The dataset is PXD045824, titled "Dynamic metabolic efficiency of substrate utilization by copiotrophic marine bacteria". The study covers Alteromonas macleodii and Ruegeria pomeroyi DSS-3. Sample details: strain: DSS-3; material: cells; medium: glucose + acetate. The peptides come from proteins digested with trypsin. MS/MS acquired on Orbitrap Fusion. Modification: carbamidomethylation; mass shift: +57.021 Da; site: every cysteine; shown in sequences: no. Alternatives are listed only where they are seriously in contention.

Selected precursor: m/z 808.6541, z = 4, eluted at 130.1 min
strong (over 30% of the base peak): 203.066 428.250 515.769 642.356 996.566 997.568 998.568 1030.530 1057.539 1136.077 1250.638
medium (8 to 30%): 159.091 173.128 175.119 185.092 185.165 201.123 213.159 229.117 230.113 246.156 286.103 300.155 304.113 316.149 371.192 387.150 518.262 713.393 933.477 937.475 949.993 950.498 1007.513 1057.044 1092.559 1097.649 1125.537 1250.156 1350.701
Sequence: SDTTQSLDLSAVDAYLRDHLPGYAGPLEAR [90%]
Molecular formula: C140H219N39O49 | Theoretical neutral mass: 3230.5844 Da | Precursor error: +0.9 ppm | Matched intensity: 57% | Protein: Phosphotransferase family protein (SPO1962, Q5LS08) | Species: Ruegeria pomeroyi | Neutral mass: 3230.587 Da | Stretches of unproven order: S1-D2, T4-L9, A14-L20, G22-Y23, G25-E28
Peaks accounted for: {"1030.530": "y10", "515.769": "y10++", "203.066": "b2", "1136.077": "y21++", "1057.539": "y19++ M+1", "642.356": "y6", "1007.513": "y18++", "713.393": "y7", "246.156": "y2", "950.498": "y17++ M+1", "201.123": "int SL", "387.150": "b4-H2O", "229.117": "int LD", "316.149": "int SLD", "1092.559": "y20++", "175.119": "y1", "933.477": "y9", "949.993": "y17++", "1057.044": "y19++", "286.103": "b3-H2O", "304.113": "b3", "230.113": "int TQ", "173.128": "int SL-CO"}